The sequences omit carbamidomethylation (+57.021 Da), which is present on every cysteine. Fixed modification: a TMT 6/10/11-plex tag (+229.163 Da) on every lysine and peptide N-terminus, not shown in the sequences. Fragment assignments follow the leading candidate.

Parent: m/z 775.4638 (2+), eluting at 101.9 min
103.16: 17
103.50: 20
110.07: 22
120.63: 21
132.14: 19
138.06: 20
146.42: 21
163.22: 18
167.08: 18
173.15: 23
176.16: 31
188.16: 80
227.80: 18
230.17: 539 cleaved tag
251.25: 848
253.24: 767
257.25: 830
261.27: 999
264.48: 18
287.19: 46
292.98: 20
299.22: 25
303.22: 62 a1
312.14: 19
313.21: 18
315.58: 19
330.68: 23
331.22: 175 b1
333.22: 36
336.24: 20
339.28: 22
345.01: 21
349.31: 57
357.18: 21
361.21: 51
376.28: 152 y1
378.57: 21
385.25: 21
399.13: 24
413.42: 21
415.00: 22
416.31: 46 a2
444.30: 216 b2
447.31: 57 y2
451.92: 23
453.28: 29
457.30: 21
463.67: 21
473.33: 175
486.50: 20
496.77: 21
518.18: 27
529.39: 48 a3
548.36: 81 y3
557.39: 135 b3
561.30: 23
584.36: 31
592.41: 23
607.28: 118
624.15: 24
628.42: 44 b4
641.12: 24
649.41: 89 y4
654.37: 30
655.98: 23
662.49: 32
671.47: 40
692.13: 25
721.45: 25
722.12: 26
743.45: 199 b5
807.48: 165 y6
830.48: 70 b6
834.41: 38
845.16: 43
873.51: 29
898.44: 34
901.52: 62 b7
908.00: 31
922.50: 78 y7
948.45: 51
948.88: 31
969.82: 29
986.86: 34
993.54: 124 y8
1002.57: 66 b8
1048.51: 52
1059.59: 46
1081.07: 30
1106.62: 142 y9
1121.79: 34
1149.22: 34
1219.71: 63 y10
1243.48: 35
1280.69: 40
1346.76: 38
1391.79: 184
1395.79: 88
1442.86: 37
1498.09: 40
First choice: TLLADSATTAK [99%]
Calculated monoisotopic mass: 1548.9129 Da | Precursor error: +0.1 ppm | Intensity explained: 30% | Protein's organism: Mytilus galloprovincialis | Order not fixed by the main ion series: none

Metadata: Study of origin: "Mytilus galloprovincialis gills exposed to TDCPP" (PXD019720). Species sampled: Mytilus galloprovincialis. Conditions of this sample: run type: fraction series; material: gills; mixed conditions: control, solvent control (acetone) and TDCPP 10 µg/L at 7 and 28 days; extract: high pH reversed-phase peptide fraction; fraction: fraction 5. Cleaved with trypsin. The data come from LTQ Orbitrap Elite.